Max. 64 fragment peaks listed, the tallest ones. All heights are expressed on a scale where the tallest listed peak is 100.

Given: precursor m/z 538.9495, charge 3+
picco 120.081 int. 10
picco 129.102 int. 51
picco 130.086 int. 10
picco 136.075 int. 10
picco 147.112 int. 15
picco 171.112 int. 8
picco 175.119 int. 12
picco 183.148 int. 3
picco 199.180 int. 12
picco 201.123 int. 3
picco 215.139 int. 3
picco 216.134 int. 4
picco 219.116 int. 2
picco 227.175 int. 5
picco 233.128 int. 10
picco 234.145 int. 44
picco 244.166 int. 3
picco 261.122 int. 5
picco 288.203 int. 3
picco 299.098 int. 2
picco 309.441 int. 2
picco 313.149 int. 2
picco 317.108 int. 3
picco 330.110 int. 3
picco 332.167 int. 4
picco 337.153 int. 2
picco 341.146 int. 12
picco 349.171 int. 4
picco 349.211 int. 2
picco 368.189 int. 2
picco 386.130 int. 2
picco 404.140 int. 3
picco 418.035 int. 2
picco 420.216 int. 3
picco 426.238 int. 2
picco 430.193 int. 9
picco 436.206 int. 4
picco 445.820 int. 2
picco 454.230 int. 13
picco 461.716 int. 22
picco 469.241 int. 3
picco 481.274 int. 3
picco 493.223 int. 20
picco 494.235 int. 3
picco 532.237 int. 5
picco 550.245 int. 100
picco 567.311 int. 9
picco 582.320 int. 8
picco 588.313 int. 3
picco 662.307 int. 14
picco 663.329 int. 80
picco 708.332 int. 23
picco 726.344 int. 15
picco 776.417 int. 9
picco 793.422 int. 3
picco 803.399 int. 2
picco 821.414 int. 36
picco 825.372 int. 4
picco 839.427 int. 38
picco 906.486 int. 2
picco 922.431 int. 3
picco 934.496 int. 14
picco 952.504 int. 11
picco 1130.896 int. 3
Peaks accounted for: [(147.112, "y1 +K"), (234.145, "y2 +S"), (349.171, "y3 +D"), (436.206, "y4 +S"), (493.223, "y5 +G"), (550.245, "y6 +G"), (663.329, "y7 +L"), (332.167, "y7++"), (776.417, "y8 +I"), (726.344, "b8"), (839.427, "b9 +L"), (420.216, "b9++"), (952.504, "b10 +I"), (129.102, "y1-H2O"), (130.086, "y1-NH3"), (216.134, "y2-H2O"), (532.237, "y6-H2O"), (368.189, "b4-H2O"), (233.128, "b5-H2O++"), (708.332, "b8-H2O"), (821.414, "b9-H2O"), (934.496, "b10-H2O"), (171.112, "int LG"), (199.180, "int LI-CO"), (227.175, "int LI"), (317.108, "int GGSD"), (341.146, "int PGGE"), (454.230, "int PGGEL"), (567.311, "int PGGELI")]
Candidates, best first:
  EGAKPGGELILGGSDSK (prob. 0.99)
Chemical formula: C68H115N19O26
Theoretical neutral mass: 1613.8261 Da
Error: +0.4 ppm
Backbone bonds with an ion: 9 of 16
Protein match: Peptidase A1 domain-containing protein (TRIADDRAFT_36909, B3RJC6)
Position in protein: 215-231
Residues the ladder does not order: E1-E8

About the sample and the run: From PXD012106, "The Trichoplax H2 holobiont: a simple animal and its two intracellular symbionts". Taxonomy: Trichoplax sp. H2. Sample details: material: whole animals. Proteins were cut into peptides with trypsin. These are HCD spectra acquired on Q Exactive.